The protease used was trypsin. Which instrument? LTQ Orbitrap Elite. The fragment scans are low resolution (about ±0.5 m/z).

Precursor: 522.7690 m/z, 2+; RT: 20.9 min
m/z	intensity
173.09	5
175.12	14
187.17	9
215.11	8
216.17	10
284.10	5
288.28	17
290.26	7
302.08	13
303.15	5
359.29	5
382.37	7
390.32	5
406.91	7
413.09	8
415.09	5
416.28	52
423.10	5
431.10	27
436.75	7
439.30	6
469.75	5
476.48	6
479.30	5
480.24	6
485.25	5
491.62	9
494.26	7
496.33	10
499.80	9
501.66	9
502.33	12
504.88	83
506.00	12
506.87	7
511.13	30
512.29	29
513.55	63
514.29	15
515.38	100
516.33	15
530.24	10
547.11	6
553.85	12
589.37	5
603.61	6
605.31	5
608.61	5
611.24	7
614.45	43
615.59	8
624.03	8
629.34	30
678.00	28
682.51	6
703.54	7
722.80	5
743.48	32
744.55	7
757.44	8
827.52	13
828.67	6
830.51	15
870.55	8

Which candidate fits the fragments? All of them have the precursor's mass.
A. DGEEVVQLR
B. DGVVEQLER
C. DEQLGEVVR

A fits best.

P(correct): 99%
Fragment annotation:
173.09	b2
175.12	y1
284.10	b3-H2O
288.28	y2
302.08	b3
413.09	b4-H2O
416.28	y3
431.10	b4
436.75	y7++
513.55	parent-H2O++
515.38	y4
516.33	y4 isotope
530.24	b5
611.24	b6-H2O
614.45	y5
615.59	y5 isotope
629.34	b6
743.48	y6
744.55	y6 isotope
757.44	b7
870.55	b8